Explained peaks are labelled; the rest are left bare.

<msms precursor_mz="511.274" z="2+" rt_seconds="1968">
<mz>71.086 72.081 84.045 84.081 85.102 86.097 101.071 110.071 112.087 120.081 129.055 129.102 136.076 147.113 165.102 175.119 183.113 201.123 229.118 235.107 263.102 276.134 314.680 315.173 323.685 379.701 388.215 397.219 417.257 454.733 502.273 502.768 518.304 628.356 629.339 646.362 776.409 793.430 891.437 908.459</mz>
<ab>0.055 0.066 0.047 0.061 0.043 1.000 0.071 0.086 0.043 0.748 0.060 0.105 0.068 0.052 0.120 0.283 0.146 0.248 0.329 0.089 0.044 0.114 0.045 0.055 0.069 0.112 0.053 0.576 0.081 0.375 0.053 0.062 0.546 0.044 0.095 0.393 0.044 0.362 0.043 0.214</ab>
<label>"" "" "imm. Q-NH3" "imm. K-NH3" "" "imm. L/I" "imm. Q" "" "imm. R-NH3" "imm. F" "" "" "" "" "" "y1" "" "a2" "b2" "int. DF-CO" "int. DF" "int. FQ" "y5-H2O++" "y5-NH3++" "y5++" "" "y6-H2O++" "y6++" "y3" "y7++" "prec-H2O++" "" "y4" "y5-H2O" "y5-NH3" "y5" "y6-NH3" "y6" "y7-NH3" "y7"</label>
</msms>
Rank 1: LDFQTNKR
Certainty: 99%
Mods: none | Calculated monoisotopic mass: 1020.5352 Da | Intensity explained: 86% | Cleavages seen: 6 of 7 | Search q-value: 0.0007 | Measured neutral mass: 1020.533 Da | Termini: one end was not made by the enzyme | Residues whose order the peaks leave open: N6-K7

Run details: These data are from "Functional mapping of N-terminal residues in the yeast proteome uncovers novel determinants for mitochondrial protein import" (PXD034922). The sample analysed here came from Saccharomyces cerevisiae. The study tests whether N-terminal acetyltransferases NatA, NatB and NatC bind translating ribosomes that make specific sets of proteins, especially mitochondrial precursors for NatC. Protein A-tagged catalytic subunits (Ard1p, Nat3p, Mak3p) were immunoprecipitated by selective translating ribosome affinity purification, with an untagged strain as control. Co-purified proteins were identified by label-free LC-MS/MS in two independent experiments. IgG affinity purification of protein A-tagged NAT subunits with ribosomes; overnight trypsin digestion; nanoLC C18 50 cm column, 98 min gradient; Q Exactive Plus, positive mode, Top20 data-dependent HCD. Experimental condition: strain: BY4741; material: cells; genotype: ARD1-protein A tagged; treatment: bait Ard1p (NatA); extract: IgG affinity purification of translating ribosomes (sel-TRAP). Digestion of the proteins employed trypsin. Ions fragmented via HCD.